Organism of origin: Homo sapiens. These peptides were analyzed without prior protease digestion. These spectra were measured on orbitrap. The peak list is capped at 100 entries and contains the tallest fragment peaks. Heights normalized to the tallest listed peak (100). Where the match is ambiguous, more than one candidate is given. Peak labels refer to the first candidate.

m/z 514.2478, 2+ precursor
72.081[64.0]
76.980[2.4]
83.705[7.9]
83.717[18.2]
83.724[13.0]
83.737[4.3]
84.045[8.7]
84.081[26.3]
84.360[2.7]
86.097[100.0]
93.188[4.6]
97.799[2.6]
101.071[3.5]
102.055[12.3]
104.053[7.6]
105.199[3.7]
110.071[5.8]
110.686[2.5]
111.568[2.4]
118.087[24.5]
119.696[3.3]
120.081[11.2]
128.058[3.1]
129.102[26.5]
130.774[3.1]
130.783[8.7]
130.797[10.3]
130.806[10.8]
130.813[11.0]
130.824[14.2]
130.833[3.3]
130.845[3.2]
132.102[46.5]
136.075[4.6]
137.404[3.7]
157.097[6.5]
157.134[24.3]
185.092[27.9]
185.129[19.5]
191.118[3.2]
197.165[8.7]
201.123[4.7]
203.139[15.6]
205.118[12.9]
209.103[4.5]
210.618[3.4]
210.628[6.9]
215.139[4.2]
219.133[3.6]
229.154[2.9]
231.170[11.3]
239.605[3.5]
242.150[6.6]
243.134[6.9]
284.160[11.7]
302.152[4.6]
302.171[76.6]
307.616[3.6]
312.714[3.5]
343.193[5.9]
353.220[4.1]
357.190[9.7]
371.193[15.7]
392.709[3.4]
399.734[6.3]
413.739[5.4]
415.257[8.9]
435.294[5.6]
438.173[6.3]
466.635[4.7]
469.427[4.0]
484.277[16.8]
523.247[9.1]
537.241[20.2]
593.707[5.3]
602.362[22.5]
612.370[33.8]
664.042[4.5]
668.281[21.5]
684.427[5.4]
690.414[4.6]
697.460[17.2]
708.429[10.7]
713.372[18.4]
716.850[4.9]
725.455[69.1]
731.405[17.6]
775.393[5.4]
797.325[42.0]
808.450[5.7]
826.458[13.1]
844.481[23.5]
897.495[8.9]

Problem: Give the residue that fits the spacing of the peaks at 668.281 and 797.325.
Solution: A gap of 129.044 fits glutamate (E), residue mass 129.043.

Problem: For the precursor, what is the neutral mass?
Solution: 1026.481 Da, i.e. (m/z − 1.00728) × 2.

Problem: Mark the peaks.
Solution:
imm(V) 72.08
imm(E-H2O) 84.05
imm(L/I) 86.10
imm(E) 102.06
imm(M) 104.05
imm(H) 110.07
y1 132.10
b2 209.10
y2 231.17
b4 438.17
b5 537.24
b6 668.28
b7 797.33

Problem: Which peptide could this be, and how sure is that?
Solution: AHNDVMEVL, probability 99%
Further peaks fit a co-eluting peptide: KILQELPSV/2 at m/z 513.81, with y1 118.09, y2 205.12, y3 302.17, y4 415.26, b5 612.37, b6 725.46